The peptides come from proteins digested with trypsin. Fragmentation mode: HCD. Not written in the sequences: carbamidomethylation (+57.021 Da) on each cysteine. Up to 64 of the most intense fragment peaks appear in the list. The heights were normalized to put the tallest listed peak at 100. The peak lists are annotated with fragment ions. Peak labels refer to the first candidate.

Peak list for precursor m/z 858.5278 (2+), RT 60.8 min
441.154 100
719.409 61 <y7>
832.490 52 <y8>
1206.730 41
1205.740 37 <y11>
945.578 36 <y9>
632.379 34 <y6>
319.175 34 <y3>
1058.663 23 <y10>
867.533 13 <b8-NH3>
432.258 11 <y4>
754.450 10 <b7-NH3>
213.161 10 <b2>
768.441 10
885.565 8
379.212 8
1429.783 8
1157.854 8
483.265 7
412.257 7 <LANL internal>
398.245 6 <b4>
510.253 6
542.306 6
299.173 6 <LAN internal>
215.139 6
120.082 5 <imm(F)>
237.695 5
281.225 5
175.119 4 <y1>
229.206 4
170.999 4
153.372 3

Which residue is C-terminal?
Arginine, i.e. R.

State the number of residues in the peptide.
Its length is 16 residues.

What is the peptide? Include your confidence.
VLANLFLLISSILGSR
How sure: 99%
Other possibilities: none

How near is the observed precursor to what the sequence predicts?
Expected m/z 858.5245; deviation +3.8 ppm.

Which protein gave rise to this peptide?
Mediator of RNA polymerase II transcription subunit 24 (MED24, O75448), residues 900 to 915.